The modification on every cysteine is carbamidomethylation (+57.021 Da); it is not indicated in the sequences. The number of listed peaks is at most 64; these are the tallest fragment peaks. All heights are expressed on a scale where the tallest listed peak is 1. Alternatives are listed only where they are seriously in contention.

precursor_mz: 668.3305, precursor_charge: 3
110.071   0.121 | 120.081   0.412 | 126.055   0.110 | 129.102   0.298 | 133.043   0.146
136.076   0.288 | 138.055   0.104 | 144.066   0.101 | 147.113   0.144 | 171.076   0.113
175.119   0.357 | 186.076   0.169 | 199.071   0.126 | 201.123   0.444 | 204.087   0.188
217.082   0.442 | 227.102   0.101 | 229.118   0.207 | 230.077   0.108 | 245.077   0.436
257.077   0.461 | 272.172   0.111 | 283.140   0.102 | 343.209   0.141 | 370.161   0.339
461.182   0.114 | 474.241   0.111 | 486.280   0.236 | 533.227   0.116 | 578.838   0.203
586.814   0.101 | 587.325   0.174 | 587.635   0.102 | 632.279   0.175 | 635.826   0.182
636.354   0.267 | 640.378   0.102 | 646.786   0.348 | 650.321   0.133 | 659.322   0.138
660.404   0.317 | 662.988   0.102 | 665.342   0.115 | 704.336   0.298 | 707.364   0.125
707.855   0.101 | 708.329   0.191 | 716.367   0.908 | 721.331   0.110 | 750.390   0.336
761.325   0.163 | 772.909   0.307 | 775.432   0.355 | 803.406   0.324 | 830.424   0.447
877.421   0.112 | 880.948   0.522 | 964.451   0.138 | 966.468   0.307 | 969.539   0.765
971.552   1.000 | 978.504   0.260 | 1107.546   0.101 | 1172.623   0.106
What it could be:
- DETNICNGKPVDGLTTLR (probable)
Chemical formula: C82H139N25O31S; Error: -4.6 ppm; Explained intensity: 23%; Protein match: Proteoglycan 4 (PRG4, Q92954); Taxon: Homo sapiens; Order taken from the database: D1-E2, T3-N7, G8-K9, P10-V11, G13-L17
Matched peaks: C(cam) immonium 133.04, y1 175.12, a2 217.08, b2 245.08, y9^2 486.28, y11^2 578.84, y6 660.40, y13-NH3^2 707.36, y7 775.43, y9 971.55

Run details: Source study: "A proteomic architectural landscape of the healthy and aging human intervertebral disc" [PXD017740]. Taxon: Homo sapiens. Digest: trypsin. MS instrument: Orbitrap Fusion Lumos | fragmentation: HCD.